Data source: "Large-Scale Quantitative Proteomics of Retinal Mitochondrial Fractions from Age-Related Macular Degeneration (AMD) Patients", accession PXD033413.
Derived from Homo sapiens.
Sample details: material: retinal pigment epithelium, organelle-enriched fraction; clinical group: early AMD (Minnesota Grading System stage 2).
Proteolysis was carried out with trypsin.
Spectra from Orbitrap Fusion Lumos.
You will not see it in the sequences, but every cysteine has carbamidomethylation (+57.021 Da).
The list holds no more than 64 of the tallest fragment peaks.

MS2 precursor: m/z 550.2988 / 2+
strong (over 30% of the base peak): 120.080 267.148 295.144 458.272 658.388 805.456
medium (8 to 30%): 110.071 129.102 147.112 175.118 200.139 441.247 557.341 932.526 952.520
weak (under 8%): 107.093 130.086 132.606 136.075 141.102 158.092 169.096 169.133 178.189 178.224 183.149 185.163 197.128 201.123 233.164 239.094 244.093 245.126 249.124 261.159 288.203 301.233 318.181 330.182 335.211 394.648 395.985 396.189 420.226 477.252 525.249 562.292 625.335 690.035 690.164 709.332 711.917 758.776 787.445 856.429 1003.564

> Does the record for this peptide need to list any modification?
Modifications to report: none.

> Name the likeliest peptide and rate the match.
FFFTVPVSR
Reliability: 0.99

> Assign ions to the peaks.
175.118 y1 +R; 458.272 y4 +PVS; 557.341 y5 +V; 658.388 y6 +T; 805.456 y7 +F; 952.520 y8 +F; 295.144 b2 +FF; 158.092 y1-NH3; 245.126 y2-NH3; 441.247 y4-NH3; 787.445 y7-H2O; 525.249 b4-H2O; 267.148 a2; 169.133 int. VP-CO; 197.128 int. VP; 201.123 int. TV; 249.124 int. FT; 396.189 int. FFT; 120.080 imm(F)

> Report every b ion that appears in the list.
b2.

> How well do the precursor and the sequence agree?
Expected m/z 550.3004; deviation -2.9 ppm.

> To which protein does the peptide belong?
Retinol-binding protein 3 (RBP3, P10745), residues 276 to 284.

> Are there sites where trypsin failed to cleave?
No missed cleavages.